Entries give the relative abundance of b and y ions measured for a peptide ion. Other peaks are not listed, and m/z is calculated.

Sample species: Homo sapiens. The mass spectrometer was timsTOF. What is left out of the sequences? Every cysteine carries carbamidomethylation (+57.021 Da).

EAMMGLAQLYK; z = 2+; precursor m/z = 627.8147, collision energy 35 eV
1. 332.127: 100 b3
2. 633.273: 97 b6
3. 792.461: 82 y7
4. 310.176: 74 y2
5. 923.502: 74 y8
6. 1054.542: 63 y9
7. 551.319: 61 y4
8. 622.356: 57 y5
9. 735.440: 9 y6
10. 1125.579: 9 y10

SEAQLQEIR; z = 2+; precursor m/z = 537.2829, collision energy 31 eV
1. 658.388: 100 y5
2. 857.484: 80 y7
3. 786.447: 69 y6
4. 288.203: 44 y2
5. 545.304: 42 y4
6. 288.119: 27 b3
7. 416.178: 24 b4
8. 217.082: 11 b2
9. 417.246: 10 y3
10. 529.262: 5 b5
11. 986.527: 2 y8

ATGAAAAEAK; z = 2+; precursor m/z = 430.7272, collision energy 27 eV
1. 688.362: 100 y8
2. 489.267: 52 y5
3. 218.150: 42 y2
4. 418.230: 38 y4
5. 347.193: 31 y3
6. 560.304: 28 y6
7. 301.151: 27 b4
8. 631.341: 19 y7
9. 443.225: 10 b6

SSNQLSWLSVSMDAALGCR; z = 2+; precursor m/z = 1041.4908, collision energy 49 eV
1. 505.255: 100 y4
2. 980.429: 94 y9
3. 647.329: 91 y6
4. 617.289: 71 b6
5. 335.150: 67 y2
6. 530.257: 66 b5
7. 417.173: 62 b4
8. 893.397: 62 y8
9. 576.292: 59 y5
10. 1465.693: 59 y13
11. 916.452: 52 b8
12. 1166.529: 44 y11
13. 762.356: 38 y7
14. 803.368: 33 b7
15. 1279.613: 11 y12

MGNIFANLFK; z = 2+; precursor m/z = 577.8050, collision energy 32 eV
1. 966.541: 100 y8
2. 407.265: 80 y3
3. 592.345: 61 y5
4. 852.498: 61 y7
5. 739.414: 39 y6
6. 1023.562: 23 y9

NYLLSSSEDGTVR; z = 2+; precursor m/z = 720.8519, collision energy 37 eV
1. 850.390: 100 y8
2. 591.314: 86 b5
3. 432.257: 78 y4
4. 676.326: 59 y6
5. 391.198: 57 b3
6. 763.358: 57 y7
7. 278.114: 49 b2
8. 937.422: 46 y9
9. 765.378: 45 b7
10. 1050.506: 29 y10
11. 1163.590: 16 y11

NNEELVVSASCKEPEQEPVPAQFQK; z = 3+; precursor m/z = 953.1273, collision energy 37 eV
1. 699.357: 100 y12 2+
2. 1030.491: 87 y18 2+
3. 1070.497: 70 b19 2+
4. 1250.623: 69 y22 2+
5. 487.178: 68 b4
6. 650.830: 66 y11 2+
7. 907.915: 66 b16 2+
8. 798.399: 57 b7
9. 699.331: 55 b6
10. 586.309: 52 y10 2+
11. 843.886: 51 b15 2+
12. 1129.560: 50 y20 2+
13. 718.388: 49 y6
14. 972.436: 49 b17 2+
15. 1171.611: 49 y10
16. 1186.102: 47 y21 2+
17. 730.838: 46 b13 2+
18. 951.457: 45 y16 2+
19. 457.758: 43 y8 2+
20. 600.262: 40 b5
21. 914.509: 39 y8
22. 422.240: 38 y3
23. 986.975: 38 y17 2+
24. 358.136: 37 b3
25. 1080.026: 36 y19 2+
26. 817.457: 34 y7
27. 827.925: 31 y14 2+
28. 409.232: 22 y7 2+
29. 956.468: 20 b9
30. 1300.653: 14 y11
31. 1043.552: 14 y9
32. 885.431: 13 b8
33. 1460.669: 7 b13